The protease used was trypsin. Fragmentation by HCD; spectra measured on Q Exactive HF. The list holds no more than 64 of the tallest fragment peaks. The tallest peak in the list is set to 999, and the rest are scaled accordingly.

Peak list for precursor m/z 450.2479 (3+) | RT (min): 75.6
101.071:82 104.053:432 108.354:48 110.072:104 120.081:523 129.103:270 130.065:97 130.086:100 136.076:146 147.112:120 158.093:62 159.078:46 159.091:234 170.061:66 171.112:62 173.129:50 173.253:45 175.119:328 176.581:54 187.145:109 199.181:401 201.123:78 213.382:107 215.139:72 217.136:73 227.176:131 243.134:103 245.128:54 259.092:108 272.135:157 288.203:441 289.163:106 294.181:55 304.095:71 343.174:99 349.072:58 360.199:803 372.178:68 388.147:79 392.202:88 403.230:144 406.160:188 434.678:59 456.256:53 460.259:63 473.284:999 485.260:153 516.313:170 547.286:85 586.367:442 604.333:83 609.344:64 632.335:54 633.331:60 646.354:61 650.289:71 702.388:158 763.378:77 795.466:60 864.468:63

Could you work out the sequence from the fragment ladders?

The precursor, m/z 450.2479 with charge state 3+, has neutral mass 1347.722 Da.

Reading from the C-terminal end, the y series starts at water plus a proton (19.018):
y1 175.119: +156.101 = R
y2 289.163: +114.044 = N
y3 360.199: +71.036 = A
y4 473.284: +113.085 = L/I
y5 586.367: +113.083 = L/I
Interval from the last y ion to the full peptide (MH+): 762.36 = a gap of unknown composition

b series from the N-terminal end, starting value H+ (1.007):
b2 227.176: +226.169 = maybe L/I + L/I
b4 485.260: +258.084 = maybe E + E
b5 632.335: +147.075 = F

The complement of y 586.367 lies 131.03 from b 632.335: M

Result: <gap 226.169><gap 258.084>FMLLANR, incomplete where a mass is shown. Mass does not tell L from I, so L stands for either.

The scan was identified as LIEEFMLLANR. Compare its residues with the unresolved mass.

LI weighs 226.168, for the gap of 226.169.
EE weighs 258.085, for the gap of 258.084.
Whole peptide: calculated 1347.722 Da, measured 1347.722.

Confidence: 0.99
Explained peaks: [(175.119, "y1"), (289.163, "y2"), (360.199, "y3"), (473.284, "y4"), (586.367, "y5"), (227.176, "b2"), (485.260, "b4"), (632.335, "b5"), (158.093, "y1-NH3"), (272.135, "y2-NH3"), (343.174, "y3-NH3"), (456.256, "y4-NH3"), (199.181, "a2"), (604.333, "a5"), (215.139, "IE-CO internal"), (243.134, "IE internal"), (259.092, "EE internal"), (372.178, "IEE internal"), (388.147, "EEF-H2O internal"), (392.202, "FML internal"), (406.160, "EEF internal"), (104.053, "immonium M"), (120.081, "immonium F")]